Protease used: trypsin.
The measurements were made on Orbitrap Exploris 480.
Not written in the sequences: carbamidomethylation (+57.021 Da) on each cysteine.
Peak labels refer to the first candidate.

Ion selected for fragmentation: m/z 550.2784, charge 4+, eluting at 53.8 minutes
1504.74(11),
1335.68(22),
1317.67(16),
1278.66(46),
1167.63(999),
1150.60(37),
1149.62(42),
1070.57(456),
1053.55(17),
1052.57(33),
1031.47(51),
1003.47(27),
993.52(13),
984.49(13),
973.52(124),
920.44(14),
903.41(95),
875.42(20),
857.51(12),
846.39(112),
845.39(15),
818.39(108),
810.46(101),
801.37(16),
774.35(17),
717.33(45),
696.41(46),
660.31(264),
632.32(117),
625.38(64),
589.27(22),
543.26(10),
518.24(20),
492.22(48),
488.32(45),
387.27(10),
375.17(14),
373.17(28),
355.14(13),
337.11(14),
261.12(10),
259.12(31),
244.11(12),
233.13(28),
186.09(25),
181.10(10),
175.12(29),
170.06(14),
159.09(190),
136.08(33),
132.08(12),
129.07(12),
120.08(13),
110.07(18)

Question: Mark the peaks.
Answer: {"175.12": "y1+", "387.27": "y3+", "488.32": "y4+", "625.38": "y5+", "696.41": "y6+", "810.46": "y7+", "973.52": "y8+", "1070.57": "y9+", "1167.63": "y10+", "492.22": "b4+", "589.27": "b5+", "660.31": "b6+", "846.39": "b7+", "903.41": "b8+", "1031.47": "b9+", "1052.57": "y9-H2O+", "1053.55": "y9-NH3+", "1149.62": "y10-H2O+", "1150.60": "y10-NH3+", "1278.66": "y11-NH3+", "1335.68": "y12-NH3+", "632.32": "a6+", "818.39": "a7+", "875.42": "a8+", "1003.47": "a9+", "186.09": "GQ internal", "244.11": "WG internal", "375.17": "PYN internal", "543.26": "PPYNA internal", "110.07": "imm(H)", "136.08": "imm(Y)", "159.09": "imm(W)"}

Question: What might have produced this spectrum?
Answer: {"GYRDPAWGQPPYNAHTVLR": 0.99}

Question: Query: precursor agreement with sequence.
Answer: The calculated m/z equals 550.2777; accordingly, the error equals +1.3 ppm.

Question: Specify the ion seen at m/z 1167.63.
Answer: At m/z 1167.63: y10+, corresponding to the last 10 residues (PPYNAHTVLR), charge 1+.